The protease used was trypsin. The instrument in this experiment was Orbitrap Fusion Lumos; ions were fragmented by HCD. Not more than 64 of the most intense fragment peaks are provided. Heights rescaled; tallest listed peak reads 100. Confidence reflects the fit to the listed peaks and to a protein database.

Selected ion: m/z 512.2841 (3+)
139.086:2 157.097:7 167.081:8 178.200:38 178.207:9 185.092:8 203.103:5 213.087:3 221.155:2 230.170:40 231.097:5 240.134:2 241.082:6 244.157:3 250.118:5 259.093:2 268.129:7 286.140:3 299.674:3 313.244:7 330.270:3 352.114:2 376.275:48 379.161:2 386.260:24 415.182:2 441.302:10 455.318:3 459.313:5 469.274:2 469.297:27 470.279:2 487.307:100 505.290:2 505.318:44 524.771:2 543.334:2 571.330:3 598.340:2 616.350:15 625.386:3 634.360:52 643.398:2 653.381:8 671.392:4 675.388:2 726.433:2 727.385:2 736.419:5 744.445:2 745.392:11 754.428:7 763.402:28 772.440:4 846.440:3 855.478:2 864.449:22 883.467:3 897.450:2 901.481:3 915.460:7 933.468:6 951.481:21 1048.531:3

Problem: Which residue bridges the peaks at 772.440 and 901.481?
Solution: The peaks are 129.041 apart, matching glutamate (E) with residue mass 129.043.

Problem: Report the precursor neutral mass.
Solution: 1533.830 Da. Working: subtract the proton mass 1.00728 from the m/z, then multiply by 3.

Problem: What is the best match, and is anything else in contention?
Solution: EK[TMT6plex]PSTEEEK[TMT6plex], secure, 99%

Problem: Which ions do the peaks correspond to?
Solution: 157.097 (int PS-CO), 167.081 (int PS-H2O), 185.092 (int PS), 203.103 (int TE-CO), 213.087 (int TE-H2O), 230.170 (tag ion), 231.097 (int TE), 241.082 (int EE-H2O), 244.157 (b2++), 259.093 (int EE), 268.129 (int PST-H2O), 286.140 (int PST), 376.275 (y1), 415.182 (int PSTE), 455.318 (int K[TMT6plex]P), 459.313 (a2), 469.297 (b2-H2O), 470.279 (b2-NH3), 487.307 (b2), 505.318 (y2), 524.771 (y7++), 616.350 (y3-H2O), 634.360 (y3), 643.398 (a4), 653.381 (b4-H2O), 671.392 (b4), 744.445 (a5), 745.392 (y4-H2O), 754.428 (b5-H2O), 763.402 (y4), 772.440 (b5), 846.440 (y5-H2O), 864.449 (y5), 883.467 (b6-H2O), 901.481 (b6), 933.468 (y6-H2O), 951.481 (y6), 1048.531 (y7)

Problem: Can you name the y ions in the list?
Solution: y1, y2, y3, y4, y5, y6 and y7.

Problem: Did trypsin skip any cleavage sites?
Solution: Count: 0.

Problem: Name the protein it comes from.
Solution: Zinc transporter SLC39A7 (Slc39a7, Q31125), residues 280 to 288.

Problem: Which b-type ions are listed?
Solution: b2, b4, b5 and b6.